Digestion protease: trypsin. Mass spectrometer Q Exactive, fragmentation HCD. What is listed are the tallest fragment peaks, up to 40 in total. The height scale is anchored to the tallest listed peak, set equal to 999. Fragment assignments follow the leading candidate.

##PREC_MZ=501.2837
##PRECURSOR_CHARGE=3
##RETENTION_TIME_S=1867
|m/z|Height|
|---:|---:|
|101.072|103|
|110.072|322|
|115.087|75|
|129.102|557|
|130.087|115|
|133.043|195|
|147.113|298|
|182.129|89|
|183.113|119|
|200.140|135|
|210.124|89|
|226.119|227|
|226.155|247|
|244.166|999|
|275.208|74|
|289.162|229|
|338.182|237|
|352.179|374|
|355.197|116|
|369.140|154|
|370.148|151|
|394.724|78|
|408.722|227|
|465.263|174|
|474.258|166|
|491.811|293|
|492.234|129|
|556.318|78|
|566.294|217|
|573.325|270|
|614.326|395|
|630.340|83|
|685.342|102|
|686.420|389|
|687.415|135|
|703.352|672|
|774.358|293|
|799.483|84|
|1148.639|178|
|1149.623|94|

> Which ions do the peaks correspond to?
* 147.113 = y1
* 244.166 = y2
* 474.258 = y4
* 573.325 = y5
* 1148.639 = y10
* 226.155 = b2
* 566.294 = b5
* 703.352 = b6
* 352.179 = b6^2+
* 408.722 = b7^2+
* 465.263 = b8^2+
* 129.102 = y1-H2O
* 130.087 = y1-NH3
* 355.197 = y3-H2O
* 630.340 = y11-NH3^2+
* 685.342 = b6-H2O
* 556.318 = b10-H2O^2+
* 226.119 = internal PQ
* 101.072 = imm Q
* 110.072 = imm H

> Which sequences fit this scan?
KPQPDHILVTEPK
Estimated confidence: very strong

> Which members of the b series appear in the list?
b2, b5, b6, b7 and b8.

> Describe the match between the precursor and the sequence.
-0.5 ppm, based on a calculated m/z of 501.2840.

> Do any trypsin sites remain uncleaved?
The peptide contains none.

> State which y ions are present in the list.
y1, y2, y4, y5 and y10.